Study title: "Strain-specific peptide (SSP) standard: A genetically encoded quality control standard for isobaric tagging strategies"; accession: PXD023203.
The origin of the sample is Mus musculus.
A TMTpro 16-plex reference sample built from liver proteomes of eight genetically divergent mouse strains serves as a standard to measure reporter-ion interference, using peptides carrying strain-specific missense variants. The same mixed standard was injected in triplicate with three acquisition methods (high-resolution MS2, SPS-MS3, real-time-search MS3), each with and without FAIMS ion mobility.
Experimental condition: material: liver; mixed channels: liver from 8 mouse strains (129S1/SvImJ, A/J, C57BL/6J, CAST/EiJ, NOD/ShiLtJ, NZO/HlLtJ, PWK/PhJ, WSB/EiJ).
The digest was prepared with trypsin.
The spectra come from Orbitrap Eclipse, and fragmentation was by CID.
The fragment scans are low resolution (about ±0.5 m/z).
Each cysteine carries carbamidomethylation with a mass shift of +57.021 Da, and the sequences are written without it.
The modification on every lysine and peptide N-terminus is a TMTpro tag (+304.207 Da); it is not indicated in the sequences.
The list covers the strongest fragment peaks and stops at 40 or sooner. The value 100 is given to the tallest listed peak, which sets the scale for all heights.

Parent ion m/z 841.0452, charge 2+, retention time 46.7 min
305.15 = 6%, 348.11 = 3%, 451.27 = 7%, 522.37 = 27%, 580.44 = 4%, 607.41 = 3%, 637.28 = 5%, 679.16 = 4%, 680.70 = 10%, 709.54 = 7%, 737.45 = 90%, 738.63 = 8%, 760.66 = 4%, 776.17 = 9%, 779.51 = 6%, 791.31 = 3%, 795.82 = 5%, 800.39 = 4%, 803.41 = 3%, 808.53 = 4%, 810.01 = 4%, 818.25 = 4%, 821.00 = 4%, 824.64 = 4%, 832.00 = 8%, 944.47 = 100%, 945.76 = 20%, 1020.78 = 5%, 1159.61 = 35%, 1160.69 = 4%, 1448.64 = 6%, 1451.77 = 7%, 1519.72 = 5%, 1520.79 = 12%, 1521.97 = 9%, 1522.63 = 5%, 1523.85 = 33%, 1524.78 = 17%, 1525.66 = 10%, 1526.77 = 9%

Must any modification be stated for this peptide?
No, nothing to report.

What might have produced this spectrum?
KPPLDAK
Confidence in the match: 0.85

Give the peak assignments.
451.27,y1
522.37,y2
580.44,b5++
637.28,y3
709.54,a1
737.45,b1
738.63,b1 isotope
832.00,precursor-H2O++
944.47,y6
1159.61,b5
1160.69,b5 isotope